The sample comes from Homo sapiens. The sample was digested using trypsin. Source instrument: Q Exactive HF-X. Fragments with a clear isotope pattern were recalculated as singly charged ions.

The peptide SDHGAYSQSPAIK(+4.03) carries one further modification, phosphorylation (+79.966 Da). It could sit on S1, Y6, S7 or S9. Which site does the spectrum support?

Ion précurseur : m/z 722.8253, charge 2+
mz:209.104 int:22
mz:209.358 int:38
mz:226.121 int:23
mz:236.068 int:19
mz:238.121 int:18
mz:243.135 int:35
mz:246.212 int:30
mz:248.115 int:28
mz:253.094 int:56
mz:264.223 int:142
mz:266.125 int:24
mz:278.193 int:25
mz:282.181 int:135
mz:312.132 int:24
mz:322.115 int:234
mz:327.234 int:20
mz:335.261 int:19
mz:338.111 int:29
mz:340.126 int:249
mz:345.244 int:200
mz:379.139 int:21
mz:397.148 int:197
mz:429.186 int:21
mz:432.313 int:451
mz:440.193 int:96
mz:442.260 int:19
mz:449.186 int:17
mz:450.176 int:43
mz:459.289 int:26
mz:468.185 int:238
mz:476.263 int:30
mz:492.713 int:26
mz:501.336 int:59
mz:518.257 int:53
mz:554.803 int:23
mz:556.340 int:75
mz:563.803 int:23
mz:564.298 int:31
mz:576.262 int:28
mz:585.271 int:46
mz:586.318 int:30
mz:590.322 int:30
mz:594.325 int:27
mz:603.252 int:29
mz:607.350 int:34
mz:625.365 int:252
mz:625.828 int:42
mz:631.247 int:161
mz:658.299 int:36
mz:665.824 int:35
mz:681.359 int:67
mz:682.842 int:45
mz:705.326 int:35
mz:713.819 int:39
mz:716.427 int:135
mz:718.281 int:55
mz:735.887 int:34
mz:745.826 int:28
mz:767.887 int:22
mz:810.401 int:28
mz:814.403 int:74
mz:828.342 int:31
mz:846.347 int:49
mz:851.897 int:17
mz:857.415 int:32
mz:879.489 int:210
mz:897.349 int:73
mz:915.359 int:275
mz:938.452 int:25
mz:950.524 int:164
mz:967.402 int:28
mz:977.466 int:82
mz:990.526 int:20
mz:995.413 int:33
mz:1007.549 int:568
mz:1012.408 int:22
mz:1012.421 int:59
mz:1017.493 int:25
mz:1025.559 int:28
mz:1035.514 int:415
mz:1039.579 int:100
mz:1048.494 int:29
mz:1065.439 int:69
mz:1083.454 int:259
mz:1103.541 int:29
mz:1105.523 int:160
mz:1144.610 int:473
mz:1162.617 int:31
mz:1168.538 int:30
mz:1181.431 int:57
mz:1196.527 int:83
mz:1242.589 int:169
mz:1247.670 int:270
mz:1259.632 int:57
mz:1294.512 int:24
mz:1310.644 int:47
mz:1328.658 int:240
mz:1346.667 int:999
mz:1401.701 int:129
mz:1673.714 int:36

The site of modification is S9; the peptide is SDHGAYSQS(+79.97)PAIK(+4.03). There is a fit between b7 at 718.281 and b8 at 846.347 and S9, and none between b7 at 718.281 and b8 at 846.347 and S7. Judged by b6 at 631.247, b7 at 718.281 and y7 at 814.403, the fit is to S9 and not to Y6. A modification at S9 accounts for b3 at 340.126, b4 at 397.148 and b5 at 468.185, whereas one at S1 does not.

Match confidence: 99%
Interpreted peaks: y2-H2O (246.212), int(DH) (253.094), y2 (264.223), int(HGA) (266.125), int(PAI) (282.181), a3 (312.132), b3-H2O (322.115), y3 (335.261), b3 (340.126), b4-H2O (379.139), b4 (397.148), int(HGAY) (429.186), y4 (432.313), a5 (440.193), b5-H2O (450.176), b5 (468.185), y5-H3PO4 (501.336), a6 (603.252), b6 (631.247), p-H2O 2+ (713.819), y7-H3PO4 (716.427), b7 (718.281), y7 (814.403), b8 (846.347), y8-H3PO4 (879.489), b9-H3PO4 (915.359), y9-H3PO4 (950.524), y8 (977.466), y10-H3PO4 (1007.549), b10-H3PO4 (1012.408), y9 (1048.494), b11-H3PO4 (1083.454), y10 (1105.523), y11-H3PO4 (1144.610), b11 (1181.431), b12-H3PO4 (1196.527), y11 (1242.589), y12-H3PO4 (1259.632), b12 (1294.512)